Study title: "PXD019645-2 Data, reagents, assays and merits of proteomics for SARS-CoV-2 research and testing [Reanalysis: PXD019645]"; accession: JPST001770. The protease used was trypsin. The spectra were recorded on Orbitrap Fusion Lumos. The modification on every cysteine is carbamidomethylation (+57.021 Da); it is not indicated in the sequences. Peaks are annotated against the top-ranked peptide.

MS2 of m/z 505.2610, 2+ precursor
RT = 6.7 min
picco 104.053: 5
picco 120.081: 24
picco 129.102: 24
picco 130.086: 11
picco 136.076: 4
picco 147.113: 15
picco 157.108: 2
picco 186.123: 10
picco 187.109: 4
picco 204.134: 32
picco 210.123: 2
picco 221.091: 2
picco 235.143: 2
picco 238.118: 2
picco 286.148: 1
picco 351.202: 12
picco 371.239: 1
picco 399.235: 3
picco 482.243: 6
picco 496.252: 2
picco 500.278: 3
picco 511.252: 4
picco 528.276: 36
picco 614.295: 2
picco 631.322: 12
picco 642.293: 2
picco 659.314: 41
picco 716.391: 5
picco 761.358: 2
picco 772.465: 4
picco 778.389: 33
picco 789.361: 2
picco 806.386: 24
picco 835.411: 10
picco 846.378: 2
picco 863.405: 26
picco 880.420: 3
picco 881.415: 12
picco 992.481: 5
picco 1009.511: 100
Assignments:
ion	m/z
p	1009.511
b(5)	659.314
b(4)	528.276
a(6)	778.389
y(2)	204.134
b(7)	863.405
y(1)-H2O	129.102
Imm-F	120.081
b(6)	806.386
y(1)	147.113
a(5)	631.322
y(3)	351.202
y(1)-NH3	130.086
a(7)	835.411
y(2)-H2O	186.123
y(4)	482.243
Imm-M	104.053
y(2)-NH3	187.109
b(4)-NH3	511.252
a(4)	500.278
b(3)	399.235
b(7)-NH3	846.378
b(6)-NH3	789.361
b(5)-NH3	642.293
p-H2O²⁺	496.252
a(3)	371.239
b(2)	286.148
Leading candidate: RELEMFGK
Chance of being right: 0.99
Formula: C44H72N12O13S
Theoretical neutral mass: 1008.5063 Da
Error: +1.2 ppm
Bond coverage: 6 of 7